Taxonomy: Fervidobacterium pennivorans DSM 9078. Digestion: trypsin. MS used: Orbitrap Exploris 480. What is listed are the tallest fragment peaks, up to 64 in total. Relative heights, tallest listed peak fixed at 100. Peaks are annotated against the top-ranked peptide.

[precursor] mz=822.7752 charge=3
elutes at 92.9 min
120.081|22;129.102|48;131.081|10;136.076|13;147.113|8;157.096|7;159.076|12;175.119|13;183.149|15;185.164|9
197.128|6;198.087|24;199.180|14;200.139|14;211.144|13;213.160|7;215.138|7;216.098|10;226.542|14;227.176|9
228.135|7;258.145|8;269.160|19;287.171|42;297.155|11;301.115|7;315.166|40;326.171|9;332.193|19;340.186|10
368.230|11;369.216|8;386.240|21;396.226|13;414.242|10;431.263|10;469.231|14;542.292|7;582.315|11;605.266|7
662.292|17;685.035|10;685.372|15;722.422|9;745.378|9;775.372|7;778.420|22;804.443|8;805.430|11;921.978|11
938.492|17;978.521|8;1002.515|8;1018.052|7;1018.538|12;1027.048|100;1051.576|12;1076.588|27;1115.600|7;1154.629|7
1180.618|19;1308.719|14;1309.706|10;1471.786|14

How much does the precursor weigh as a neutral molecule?
Neutral mass: 2465.304 Da; formula: (m/z − 1.00728) × 3.

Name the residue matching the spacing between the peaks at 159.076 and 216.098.
A residue mass of 57.021, that of glycine (G), matches the observed gap of 57.022.

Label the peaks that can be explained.
* 147.113 = y1 +K
* 332.193 = y3 +GQ
* 431.263 = y4 +V
* 722.422 = y6 +YK
* 938.492 = y8 +SE
* 1051.576 = y9 +L
* 1180.618 = y10 +E
* 1308.719 = y11 +K
* 1471.786 = y12 +Y
* 921.978 = y15²⁺ +EEL
* 978.521 = y16²⁺ +L
* 1027.048 = y17²⁺ +P
* 1076.588 = y18²⁺ +V
* 1154.629 = y20²⁺ +GV
* 159.076 = b2 +GT
* 216.098 = b3 +G
* 315.166 = b4 +V
* 1018.538 = b18²⁺
* 129.102 = y1-H2O
* 258.145 = y2-NH3
* 1018.052 = y17-H2O²⁺
* 198.087 = b3-H2O
* 297.155 = b4-H2O
* 396.226 = b5-H2O
* 131.081 = a2
* 287.171 = a4
* 157.096 = int(GV)
* 183.149 = int(PL-CO)
* 197.128 = int(VP)
* 211.144 = int(PL)
* 340.186 = int(PLE)
* 469.231 = int(PLEE)
* 582.315 = int(PLEEL)
* 745.378 = int(PLEELY)
* 136.076 = imm. Y

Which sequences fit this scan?
GTGVVPLEELYKELSEYKVGQK (confidence 0.99)

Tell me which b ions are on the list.
b2, b3, b4 and b18.

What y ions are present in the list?
y1, y3, y4, y6, y8, y9, y10, y11, y12, y15, y16, y17, y18 and y20.

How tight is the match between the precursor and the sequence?
The error is -0.6 ppm relative to the theoretical m/z of 822.7757.